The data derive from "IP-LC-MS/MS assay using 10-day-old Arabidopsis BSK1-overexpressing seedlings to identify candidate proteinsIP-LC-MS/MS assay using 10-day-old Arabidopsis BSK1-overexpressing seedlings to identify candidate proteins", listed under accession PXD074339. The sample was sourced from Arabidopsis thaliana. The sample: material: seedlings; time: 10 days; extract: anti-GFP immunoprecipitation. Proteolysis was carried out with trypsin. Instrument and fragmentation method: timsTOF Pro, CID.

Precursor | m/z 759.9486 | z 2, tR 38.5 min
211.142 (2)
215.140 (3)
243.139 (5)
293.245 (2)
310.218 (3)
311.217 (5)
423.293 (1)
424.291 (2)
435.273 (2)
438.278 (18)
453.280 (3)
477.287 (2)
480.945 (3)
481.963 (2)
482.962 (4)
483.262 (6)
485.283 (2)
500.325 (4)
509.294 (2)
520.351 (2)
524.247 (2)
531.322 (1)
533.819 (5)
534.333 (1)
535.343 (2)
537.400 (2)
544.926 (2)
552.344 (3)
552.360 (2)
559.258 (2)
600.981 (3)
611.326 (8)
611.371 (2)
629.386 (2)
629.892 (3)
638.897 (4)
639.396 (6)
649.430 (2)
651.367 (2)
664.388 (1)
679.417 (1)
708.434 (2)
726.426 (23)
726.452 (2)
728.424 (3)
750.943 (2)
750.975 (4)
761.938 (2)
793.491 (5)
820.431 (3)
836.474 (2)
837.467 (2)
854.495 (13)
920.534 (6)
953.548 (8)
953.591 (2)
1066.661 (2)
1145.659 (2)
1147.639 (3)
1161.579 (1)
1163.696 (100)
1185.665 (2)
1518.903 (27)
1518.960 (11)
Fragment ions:
y4	500.325
y6	726.426
y7	854.495
y8	953.548
y8++	477.287
y9++	533.819
y10	1163.696
y11++	638.897
b2	243.139
b4	453.280
b7	793.491
b10	1147.639
y7-H2O	836.474
y7-NH3	837.467
y10-H2O	1145.659
y11-H2O++	629.892
b4-H2O	435.273
a2	215.140
parent-H2O++	750.943
parent	1518.903
internal PLV	310.218
internal PLVQ	438.278
internal PEQK	483.262
Top hit: ELLPLVQPEQKPK [near certain]
Mods: none | Elemental formula: C70H119N17O20 | Calculated mass: 1517.8817 Da | Precursor error: +0.6 ppm | Explained intensity: 69% | Cleavages seen: 8 of 12 | Measured neutral mass: 1517.883 Da | Order taken from the database: E1-L2, P8-E9, K11-K13